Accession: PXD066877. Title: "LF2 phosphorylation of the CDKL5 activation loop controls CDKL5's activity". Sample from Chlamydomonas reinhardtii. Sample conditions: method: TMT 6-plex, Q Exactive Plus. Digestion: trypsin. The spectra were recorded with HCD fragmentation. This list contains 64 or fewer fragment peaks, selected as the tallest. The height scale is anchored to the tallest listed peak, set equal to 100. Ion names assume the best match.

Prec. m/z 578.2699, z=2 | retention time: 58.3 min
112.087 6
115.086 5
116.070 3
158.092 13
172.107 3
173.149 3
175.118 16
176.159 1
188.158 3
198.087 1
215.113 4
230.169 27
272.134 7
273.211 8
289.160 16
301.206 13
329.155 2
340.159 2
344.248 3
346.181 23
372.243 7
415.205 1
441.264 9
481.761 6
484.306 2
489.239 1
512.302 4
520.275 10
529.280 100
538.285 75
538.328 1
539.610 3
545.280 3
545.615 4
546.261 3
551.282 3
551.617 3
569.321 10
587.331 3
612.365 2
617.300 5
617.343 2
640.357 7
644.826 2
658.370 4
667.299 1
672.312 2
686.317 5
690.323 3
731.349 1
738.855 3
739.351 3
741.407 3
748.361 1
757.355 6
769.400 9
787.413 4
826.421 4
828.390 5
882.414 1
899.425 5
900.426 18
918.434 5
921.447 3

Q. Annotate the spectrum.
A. [(175.118, "y1"), (289.160, "y3"), (489.239, "y5"), (546.261, "y6"), (617.300, "y7"), (301.206, "b1"), (372.243, "b2"), (667.299, "b5"), (158.092, "y1-NH3"), (215.113, "y2-NH3"), (272.134, "y3-NH3"), (686.317, "y8-H3PO4"), (757.355, "y9-H3PO4"), (441.264, "b3-H3PO4"), (512.302, "b4-H3PO4"), (569.321, "b5-H3PO4"), (640.357, "b6-H3PO4"), (769.400, "b7-H3PO4"), (826.421, "b8-H3PO4"), (273.211, "a1"), (344.248, "a2"), (529.280, "prec-H3PO4^2+"), (112.087, "imm R-NH3"), (230.169, "cleaved tag")]

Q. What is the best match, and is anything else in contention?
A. (tmt)-AAS(ph)AGAEGGR
Estimated confidence: almost certain

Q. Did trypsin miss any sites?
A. Zero missed sites.

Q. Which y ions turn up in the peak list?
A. y1, y3, y5, y6 and y7.